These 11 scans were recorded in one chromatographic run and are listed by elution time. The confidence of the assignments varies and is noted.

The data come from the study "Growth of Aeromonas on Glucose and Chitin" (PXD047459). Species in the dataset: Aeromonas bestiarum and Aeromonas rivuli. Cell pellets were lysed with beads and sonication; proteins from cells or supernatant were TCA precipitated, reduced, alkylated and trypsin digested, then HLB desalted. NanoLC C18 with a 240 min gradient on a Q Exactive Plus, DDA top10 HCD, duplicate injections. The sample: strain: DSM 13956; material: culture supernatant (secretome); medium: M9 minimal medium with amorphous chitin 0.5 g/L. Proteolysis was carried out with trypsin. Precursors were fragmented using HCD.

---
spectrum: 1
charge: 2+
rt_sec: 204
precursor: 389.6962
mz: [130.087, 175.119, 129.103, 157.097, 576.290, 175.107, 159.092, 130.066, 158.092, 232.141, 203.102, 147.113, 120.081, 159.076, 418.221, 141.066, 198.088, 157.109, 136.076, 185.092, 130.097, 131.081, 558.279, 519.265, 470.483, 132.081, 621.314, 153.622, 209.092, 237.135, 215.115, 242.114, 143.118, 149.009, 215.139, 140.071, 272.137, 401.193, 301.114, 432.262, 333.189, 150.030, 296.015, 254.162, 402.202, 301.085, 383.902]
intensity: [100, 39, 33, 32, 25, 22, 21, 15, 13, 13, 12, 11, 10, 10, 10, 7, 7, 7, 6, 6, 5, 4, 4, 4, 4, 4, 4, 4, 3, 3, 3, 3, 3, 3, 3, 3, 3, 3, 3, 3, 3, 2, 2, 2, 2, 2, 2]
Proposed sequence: TTGTWGR, 90%
Chemical formula: C33H51N11O11; Monoisotopic mass: 777.3770 Da; Precursor error: +1.1 ppm; Precursor neutral mass: 777.378 Da
Annotated peaks:
175.12 → y1
232.14 → y2
418.22 → y3
519.27 → y4
576.29 → y5
203.10 → b2
157.11 → y1-H2O
158.09 → y1-NH3
215.12 → y2-NH3
401.19 → y3-NH3
558.28 → y5-H2O
185.09 → b2-H2O
242.11 → b3-H2O
175.11 → a2
159.09 → immonium W

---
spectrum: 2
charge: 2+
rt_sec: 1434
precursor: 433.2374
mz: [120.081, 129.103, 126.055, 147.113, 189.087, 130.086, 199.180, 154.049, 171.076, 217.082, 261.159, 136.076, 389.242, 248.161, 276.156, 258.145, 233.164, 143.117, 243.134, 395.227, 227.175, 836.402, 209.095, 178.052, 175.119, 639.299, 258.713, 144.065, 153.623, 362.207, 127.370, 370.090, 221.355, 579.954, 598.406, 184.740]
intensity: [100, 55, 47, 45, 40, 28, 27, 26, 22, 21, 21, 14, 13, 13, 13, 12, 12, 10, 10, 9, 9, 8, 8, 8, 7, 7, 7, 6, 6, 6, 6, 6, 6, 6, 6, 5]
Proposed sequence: ILEDFTK, 60%; SEFLLEK, 15%
More than one peptide fits the precursor and some of the fragments.
Precursor neutral mass: 864.460 Da
Annotated peaks under the best match:
147.11 → y1
248.16 → y2
395.23 → y3
639.30 → y5
227.18 → b2
129.10 → y1-H2O
130.09 → y1-NH3
199.18 → a2
120.08 → immonium F

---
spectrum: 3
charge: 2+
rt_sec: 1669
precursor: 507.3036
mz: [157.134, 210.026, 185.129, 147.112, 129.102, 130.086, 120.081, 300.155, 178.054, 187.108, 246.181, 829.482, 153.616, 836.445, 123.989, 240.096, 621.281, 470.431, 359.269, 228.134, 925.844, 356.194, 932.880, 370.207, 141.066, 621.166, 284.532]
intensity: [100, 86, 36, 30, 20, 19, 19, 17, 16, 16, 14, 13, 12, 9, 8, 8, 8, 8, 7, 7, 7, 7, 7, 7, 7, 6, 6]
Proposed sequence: LADVQQLVK, 90%
Chemical formula: C45H80N12O14; Monoisotopic mass: 1012.5917 Da; Precursor error: +0.9 ppm; Precursor neutral mass: 1012.593 Da
Annotated peaks:
147.11 → y1
246.18 → y2
359.27 → y3
829.48 → y7
185.13 → b2
300.16 → b3
129.10 → y1-H2O
130.09 → y1-NH3
157.13 → a2
228.13 → internal VQ
356.19 → internal VQQ
370.21 → internal QQL

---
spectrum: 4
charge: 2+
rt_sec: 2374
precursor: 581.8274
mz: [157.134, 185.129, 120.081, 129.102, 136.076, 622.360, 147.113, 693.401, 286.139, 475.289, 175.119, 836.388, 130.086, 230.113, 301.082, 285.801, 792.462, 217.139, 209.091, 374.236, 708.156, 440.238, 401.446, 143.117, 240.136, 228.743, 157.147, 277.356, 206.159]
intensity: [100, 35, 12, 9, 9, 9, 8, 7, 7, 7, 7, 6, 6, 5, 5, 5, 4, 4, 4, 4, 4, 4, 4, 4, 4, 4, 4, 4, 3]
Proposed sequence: AIADVAFTQVK, 98%
Chemical formula: C53H87N13O16; Monoisotopic mass: 1161.6394 Da; Precursor error: +0.8 ppm; Precursor neutral mass: 1161.640 Da
Annotated peaks:
147.11 → y1
374.24 → y3
475.29 → y4
622.36 → y5
693.40 → y6
792.46 → y7
185.13 → b2
129.10 → y1-H2O
130.09 → y1-NH3
157.13 → a2
230.11 → internal TQ
286.14 → internal ADV
120.08 → immonium F

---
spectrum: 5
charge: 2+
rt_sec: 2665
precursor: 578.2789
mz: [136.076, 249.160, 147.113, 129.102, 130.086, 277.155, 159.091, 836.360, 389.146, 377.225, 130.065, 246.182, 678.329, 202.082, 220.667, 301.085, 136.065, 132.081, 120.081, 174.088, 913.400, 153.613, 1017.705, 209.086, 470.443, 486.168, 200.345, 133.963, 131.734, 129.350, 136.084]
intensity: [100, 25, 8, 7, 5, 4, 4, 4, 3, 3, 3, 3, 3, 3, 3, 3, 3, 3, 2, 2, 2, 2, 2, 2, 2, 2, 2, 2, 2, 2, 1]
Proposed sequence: LYNSWDMVK, 85%
Chemical formula: C53H78N12O15S; Monoisotopic mass: 1154.5430 Da; Precursor error: +0.2 ppm; Precursor neutral mass: 1154.543 Da
Annotated peaks:
147.11 → y1
246.18 → y2
377.23 → y3
678.33 → y5
277.16 → b2
129.10 → y1-H2O
130.09 → y1-NH3
249.16 → a2
174.09 → internal NS-CO
202.08 → internal NS
389.15 → internal SWD
136.08 → immonium Y
159.09 → immonium W

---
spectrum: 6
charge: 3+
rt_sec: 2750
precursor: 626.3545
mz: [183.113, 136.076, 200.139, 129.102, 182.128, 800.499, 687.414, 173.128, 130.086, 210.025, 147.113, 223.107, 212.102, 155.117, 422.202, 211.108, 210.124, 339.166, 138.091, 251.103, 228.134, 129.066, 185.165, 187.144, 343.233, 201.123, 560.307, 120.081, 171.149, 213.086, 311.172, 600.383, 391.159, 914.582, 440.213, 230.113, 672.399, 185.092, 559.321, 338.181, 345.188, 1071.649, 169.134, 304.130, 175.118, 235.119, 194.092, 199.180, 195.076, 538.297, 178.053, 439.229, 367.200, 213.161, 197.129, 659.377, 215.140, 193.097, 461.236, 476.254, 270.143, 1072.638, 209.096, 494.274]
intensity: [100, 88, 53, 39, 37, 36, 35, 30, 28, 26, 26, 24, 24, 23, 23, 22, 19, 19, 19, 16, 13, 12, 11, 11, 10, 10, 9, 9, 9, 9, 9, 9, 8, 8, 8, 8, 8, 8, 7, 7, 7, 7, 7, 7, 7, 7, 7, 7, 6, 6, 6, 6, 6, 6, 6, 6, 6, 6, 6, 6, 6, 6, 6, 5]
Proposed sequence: QVQTVSYGTILSTRPVK, 45%; QVQTVSYGTIISTRPVK, 45%
Mass alone cannot separate the I and L versions.
Precursor neutral mass: 1876.042 Da
Annotated peaks under the best match:
147.11 → y1
343.23 → y3
600.38 → y5
687.41 → y6
800.50 → y7
1071.65 → y10
228.13 → b2
129.10 → y1-H2O
130.09 → y1-NH3
210.12 → b2-H2O
211.11 → b2-NH3
338.18 → b3-H2O
339.17 → b3-NH3
439.23 → b4-H2O
440.21 → b4-NH3
538.30 → b5-H2O
200.14 → a2
345.19 → internal STR
136.08 → immonium Y

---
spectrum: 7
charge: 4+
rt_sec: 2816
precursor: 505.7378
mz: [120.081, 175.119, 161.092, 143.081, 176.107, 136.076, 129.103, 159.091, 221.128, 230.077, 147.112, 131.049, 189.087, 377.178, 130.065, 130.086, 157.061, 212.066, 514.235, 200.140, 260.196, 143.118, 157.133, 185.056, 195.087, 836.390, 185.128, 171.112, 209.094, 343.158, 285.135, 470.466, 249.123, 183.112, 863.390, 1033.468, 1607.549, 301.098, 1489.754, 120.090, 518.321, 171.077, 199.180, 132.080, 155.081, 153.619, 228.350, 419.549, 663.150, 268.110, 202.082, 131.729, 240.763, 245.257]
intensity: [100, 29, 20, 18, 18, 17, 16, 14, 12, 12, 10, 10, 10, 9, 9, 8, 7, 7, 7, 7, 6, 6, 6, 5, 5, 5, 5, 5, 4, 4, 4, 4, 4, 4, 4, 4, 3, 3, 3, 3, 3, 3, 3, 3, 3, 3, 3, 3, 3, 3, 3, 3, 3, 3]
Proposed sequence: TSDNLATFHGIYWHSDR, 90%
Chemical formula: C90H126N26O28; Monoisotopic mass: 2018.9235 Da; Precursor error: -0.7 ppm; Precursor neutral mass: 2018.922 Da
Annotated peaks:
175.12 → y1
377.18 → y3
514.24 → y4
863.39 → y6
189.09 → b2
171.08 → b2-H2O
161.09 → a2
143.12 → internal GI-CO
157.13 → internal LA-CO
171.11 → internal GI
185.13 → internal LA
195.09 → internal HG
202.08 → internal DN-CO
221.13 → internal TF-CO
230.08 → internal DN
249.12 → internal TF
285.14 → internal FH
343.16 → internal DNL
120.08 → immonium F
136.08 → immonium Y
159.09 → immonium W

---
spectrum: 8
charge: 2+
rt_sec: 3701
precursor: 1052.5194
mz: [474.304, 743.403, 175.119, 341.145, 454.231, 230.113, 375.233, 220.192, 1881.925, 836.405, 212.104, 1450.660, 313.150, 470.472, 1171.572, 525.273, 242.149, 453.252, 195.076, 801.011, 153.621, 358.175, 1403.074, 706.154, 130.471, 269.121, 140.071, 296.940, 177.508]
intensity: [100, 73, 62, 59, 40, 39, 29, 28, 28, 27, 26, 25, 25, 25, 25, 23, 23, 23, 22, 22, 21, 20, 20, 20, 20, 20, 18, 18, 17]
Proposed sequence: QTGALALYDENGQPGDVSLR, 90%
Chemical formula: C89H142N26O33; Monoisotopic mass: 2103.0233 Da; Precursor error: +0.5 ppm; Precursor neutral mass: 2103.024 Da
Annotated peaks:
175.12 → y1
375.23 → y3
474.30 → y4
743.40 → y7
1171.57 → y11
230.11 → b2
358.18 → b4
212.10 → b2-H2O
269.12 → b3-H2O
341.15 → b4-NH3
453.25 → b5-H2O
454.23 → b5-NH3
525.27 → b6-NH3
242.15 → internal GAL

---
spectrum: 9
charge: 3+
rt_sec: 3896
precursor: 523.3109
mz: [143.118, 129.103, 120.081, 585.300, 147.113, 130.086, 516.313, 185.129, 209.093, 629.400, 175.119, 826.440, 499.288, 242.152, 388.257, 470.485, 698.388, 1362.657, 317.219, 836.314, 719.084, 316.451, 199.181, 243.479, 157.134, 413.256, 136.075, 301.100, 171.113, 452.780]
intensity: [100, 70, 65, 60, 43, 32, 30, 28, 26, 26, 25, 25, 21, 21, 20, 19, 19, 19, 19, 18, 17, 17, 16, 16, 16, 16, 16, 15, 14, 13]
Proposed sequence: VREEALAGLLQAGLK, 99%
Chemical formula: C69H122N20O21; Monoisotopic mass: 1566.9093 Da; Precursor error: +1.0 ppm; Precursor neutral mass: 1566.911 Da
Annotated peaks:
147.11 → y1
317.22 → y3
388.26 → y4
516.31 → y5
629.40 → y6
585.30 → b5
698.39 → b6
826.44 → b8
129.10 → y1-H2O
130.09 → y1-NH3
499.29 → y5-NH3
120.08 → b2-NH3++
143.12 → internal GL-CO
157.13 → internal AL-CO
171.11 → internal GL
185.13 → internal AL
242.15 → internal LQ

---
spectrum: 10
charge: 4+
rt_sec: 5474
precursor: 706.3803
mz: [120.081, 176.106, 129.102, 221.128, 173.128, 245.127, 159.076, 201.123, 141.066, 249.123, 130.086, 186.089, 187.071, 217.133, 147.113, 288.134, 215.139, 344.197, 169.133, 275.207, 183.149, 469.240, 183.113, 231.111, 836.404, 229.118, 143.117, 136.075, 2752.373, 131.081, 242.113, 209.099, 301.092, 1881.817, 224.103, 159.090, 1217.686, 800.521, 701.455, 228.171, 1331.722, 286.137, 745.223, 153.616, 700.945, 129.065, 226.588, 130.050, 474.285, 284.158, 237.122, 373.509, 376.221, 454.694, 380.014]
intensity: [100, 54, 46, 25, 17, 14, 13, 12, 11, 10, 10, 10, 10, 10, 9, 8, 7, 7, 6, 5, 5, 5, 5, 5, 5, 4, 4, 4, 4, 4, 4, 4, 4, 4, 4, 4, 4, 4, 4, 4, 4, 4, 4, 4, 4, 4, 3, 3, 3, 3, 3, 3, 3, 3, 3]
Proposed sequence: FTGEVSLTGQPFVKDPSMTVAELLKK, 60%
Precursor neutral mass: 2821.492 Da
Annotated peaks:
147.11 → y1
275.21 → y2
701.46 → y6
800.52 → y7
1331.72 → y12
249.12 → b2
129.10 → y1-H2O
130.09 → y1-NH3
231.11 → b2-H2O
288.13 → b3-H2O
221.13 → a2
286.14 → internal GEV
344.20 → internal PFV
120.08 → immonium F

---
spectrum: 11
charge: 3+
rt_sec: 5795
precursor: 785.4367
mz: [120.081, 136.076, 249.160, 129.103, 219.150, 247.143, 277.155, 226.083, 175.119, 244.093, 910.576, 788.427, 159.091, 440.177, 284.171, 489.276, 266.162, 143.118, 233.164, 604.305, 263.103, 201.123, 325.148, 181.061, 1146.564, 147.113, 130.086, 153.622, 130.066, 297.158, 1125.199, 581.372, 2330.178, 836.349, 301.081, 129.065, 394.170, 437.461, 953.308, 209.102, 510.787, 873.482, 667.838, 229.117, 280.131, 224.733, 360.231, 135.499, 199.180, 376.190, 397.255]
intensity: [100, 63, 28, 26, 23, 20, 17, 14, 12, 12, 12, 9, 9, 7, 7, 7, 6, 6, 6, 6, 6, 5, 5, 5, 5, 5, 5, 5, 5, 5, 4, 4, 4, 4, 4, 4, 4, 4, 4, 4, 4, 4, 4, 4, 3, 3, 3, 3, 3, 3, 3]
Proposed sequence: VFISELKVEELSEAAQAIIHK, 90%
Chemical formula: C107H176N26O33; Monoisotopic mass: 2353.2893 Da; Precursor error: -0.4 ppm; Precursor neutral mass: 2353.288 Da
Annotated peaks:
147.11 → y1
284.17 → y2
397.26 → y3
581.37 → y5
247.14 → b2
360.23 → b3
129.10 → y1-H2O
130.09 → y1-NH3
266.16 → y2-H2O
219.15 → a2
120.08 → immonium F